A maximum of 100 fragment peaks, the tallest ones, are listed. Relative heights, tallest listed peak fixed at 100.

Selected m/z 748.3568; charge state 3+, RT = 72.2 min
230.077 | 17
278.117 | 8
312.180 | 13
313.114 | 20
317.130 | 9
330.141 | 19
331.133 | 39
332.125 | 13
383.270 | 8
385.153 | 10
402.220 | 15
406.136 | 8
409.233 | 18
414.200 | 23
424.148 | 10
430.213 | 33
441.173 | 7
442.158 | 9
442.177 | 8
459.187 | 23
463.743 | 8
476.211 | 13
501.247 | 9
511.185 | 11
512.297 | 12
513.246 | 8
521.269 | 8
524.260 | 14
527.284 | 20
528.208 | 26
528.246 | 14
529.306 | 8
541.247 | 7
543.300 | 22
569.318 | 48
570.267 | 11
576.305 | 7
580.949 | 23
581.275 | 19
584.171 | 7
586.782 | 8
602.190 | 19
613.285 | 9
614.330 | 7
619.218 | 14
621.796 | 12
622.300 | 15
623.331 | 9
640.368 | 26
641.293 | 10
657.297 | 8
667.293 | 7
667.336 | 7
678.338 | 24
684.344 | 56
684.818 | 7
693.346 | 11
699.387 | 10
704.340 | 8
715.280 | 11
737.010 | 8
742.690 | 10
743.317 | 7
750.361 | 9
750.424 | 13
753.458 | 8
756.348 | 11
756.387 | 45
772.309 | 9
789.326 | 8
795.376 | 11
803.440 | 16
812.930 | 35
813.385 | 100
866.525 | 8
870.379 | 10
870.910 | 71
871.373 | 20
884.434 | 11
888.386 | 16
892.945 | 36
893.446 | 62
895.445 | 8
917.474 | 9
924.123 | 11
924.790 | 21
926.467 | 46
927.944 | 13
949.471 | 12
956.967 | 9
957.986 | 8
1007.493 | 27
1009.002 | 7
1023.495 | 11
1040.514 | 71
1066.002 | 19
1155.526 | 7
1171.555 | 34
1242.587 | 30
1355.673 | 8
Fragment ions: y2 312.18; y4 512.30; y5 569.32; y6 684.34; y7 813.39; y8 926.47; y8(2+) 463.74; y9 1040.51; y10 1171.56; y11 1242.59; y11(2+) 621.80; y12 1355.67; y12(2+) 678.34; y14(2+) 756.39; y15(2+) 812.93; y16(2+) 892.95; y17(2+) 956.97; y18(2+) 1007.49; b2 230.08; b4 459.19; b5 619.22; b7 789.33; b8 888.39; y7-H2O 795.38; y9-NH3 1023.50; y11-NH3(2+) 613.29; y16-NH3(2+) 884.43; b3-H2O 313.11; b4-H2O 441.17; b4-NH3 442.16; b5-NH3 602.19; b6-NH3 715.28; b8-H2O 870.38; b8-NH3 871.37; p-NH3(3+) 742.69; internal AMN 317.13; internal C[Carbamidomethyl]LGV 430.21; y11(2+) M+1 622.30; y16(2+) M+1 893.45
Best match: DNTQC[Carbamidomethyl]LGVIAMNLEDGSLHR (toss-up, 50%) / DNTQC[Carbamidomethyl]IGVIAMNLEDGSLHR (toss-up, 50%)
The I/L forms fit the peaks equally well.
Measured neutral mass: 2242.049 Da

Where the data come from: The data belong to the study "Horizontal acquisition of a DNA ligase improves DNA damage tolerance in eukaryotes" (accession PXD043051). The sample was prepared from Adineta vaga. Recorded for this sample: material: whole animal soluble protein extract. Protease for the digest: trypsin. Measurements were performed with timsTOF Pro as the instrument.